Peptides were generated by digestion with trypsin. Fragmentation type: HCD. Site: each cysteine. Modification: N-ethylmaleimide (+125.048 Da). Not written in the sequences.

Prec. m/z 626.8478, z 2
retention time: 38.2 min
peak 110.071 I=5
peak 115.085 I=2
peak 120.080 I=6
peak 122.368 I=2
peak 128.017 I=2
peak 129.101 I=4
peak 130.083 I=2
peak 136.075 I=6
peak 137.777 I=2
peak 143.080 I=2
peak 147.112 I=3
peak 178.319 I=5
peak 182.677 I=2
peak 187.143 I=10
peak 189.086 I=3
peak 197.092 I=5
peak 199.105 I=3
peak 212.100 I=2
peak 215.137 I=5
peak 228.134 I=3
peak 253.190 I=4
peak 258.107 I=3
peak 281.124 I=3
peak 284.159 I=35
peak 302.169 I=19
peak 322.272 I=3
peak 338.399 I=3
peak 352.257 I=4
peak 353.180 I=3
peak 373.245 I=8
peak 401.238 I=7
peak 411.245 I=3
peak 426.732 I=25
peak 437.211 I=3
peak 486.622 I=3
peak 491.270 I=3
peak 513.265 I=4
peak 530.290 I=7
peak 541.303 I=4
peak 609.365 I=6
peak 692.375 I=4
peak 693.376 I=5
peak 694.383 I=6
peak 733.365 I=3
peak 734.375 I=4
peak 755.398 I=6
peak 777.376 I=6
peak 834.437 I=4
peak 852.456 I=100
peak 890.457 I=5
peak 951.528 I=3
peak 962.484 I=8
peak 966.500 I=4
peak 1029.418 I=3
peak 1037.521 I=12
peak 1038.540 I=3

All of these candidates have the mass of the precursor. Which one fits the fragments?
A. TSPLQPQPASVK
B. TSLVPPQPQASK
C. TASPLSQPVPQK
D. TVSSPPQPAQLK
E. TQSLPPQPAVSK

TSLVPPQPQASK, labeled B.

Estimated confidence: 0.99
Annotated peaks: {"y8": 852.456, "b3-H2O": 284.159, "y8²⁺": 426.732, "b3": 302.169, "a4": 373.245, "y5": 530.290, "b4": 401.238, "y7": 755.398, "y1-H2O": 129.101, "y5-NH3": 513.265, "y8-H2O": 834.437, "b2": 189.086, "y9": 951.528, "y1": 147.112}